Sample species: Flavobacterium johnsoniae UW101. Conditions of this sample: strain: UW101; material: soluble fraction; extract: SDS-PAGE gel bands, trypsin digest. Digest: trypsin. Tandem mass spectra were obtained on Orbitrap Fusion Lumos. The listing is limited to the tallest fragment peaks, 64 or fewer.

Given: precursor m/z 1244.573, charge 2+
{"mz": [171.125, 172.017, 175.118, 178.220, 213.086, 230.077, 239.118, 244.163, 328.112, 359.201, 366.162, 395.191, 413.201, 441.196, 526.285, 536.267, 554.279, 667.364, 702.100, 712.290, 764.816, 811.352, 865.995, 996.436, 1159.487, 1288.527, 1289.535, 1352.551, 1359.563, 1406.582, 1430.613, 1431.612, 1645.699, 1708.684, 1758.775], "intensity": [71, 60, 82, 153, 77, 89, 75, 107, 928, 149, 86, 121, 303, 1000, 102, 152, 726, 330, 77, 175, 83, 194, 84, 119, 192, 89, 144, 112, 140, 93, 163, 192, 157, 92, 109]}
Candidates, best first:
1. (+26.02)-EGDLLLLDVAAEYANYSSDM(+15.99)TR - about even, 40%
Neutral mass: 2487.131 Da
Assigned peaks:
| m/z | ion |
|---|---|
| 175.118 | y1 |
| 213.086 | b2 |
| 328.112 | b3 |
| 359.201 | y3-64 |
| 413.201 | a4 |
| 441.196 | b4 |
| 526.285 | a5 |
| 536.267 | b5-18 |
| 554.279 | b5 |
| 667.364 | b6 |
| 712.290 | y6 |
| 811.352 | y7-64 |
| 996.436 | y9-64 |
| 1430.613 | y13-64 |
| 1431.612 | y13-64 M+1 |